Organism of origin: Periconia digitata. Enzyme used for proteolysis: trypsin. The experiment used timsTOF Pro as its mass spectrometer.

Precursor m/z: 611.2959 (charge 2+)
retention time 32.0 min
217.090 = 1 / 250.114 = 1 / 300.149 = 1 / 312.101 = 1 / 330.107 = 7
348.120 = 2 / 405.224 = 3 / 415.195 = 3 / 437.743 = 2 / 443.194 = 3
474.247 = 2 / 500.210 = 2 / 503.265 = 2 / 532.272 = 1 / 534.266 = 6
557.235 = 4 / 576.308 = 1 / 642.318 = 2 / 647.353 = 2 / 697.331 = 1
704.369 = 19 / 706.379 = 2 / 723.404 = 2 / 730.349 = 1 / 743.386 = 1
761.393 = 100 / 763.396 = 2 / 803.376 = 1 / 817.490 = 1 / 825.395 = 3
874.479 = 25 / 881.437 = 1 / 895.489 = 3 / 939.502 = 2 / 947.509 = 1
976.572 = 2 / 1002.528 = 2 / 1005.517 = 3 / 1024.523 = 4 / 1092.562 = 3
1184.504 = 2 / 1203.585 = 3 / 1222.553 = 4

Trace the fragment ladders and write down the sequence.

Converting the precursor at m/z 611.2959 (2+) to neutral mass gives 1220.577 Da.

y-ion series, C-terminus onward, starting at 19.018 (water plus a proton):
y? 405.224: +386.206 = a stretch of undetermined residues
y? 534.266: +129.042 = E
y? 647.353: +113.087 = L/I
y? 704.369: +57.016 = G
y? 761.393: +57.024 = G
y? 874.479: +113.086 = L/I
y? 1005.517: +131.038 = M
y? 1092.562: +87.045 = S
Taking the last y ion from MH+ leaves 129.02 = E

The steps fix ESMLGGLE<386.206>, where a mass stands for residues that they leave open. L is written for L/I.

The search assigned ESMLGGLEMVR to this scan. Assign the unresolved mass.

Gap 386.206 -> MVR (386.210)
The peptide's calculated mass is 1220.589 Da.

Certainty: 99%
Interpreted peaks: y7 = 761.393, y8 = 874.479, y6 = 704.369, b3-18 = 330.107, y4 = 534.266, b6-18 = 557.235, y9 = 1005.517, b4-18 = 443.194, y10 = 1092.562, y3 = 405.224, y9^2+ = 503.265, b5-18 = 500.210, y5 = 647.353, b3 = 348.120, y8^2+ = 437.743, y7-18 = 743.386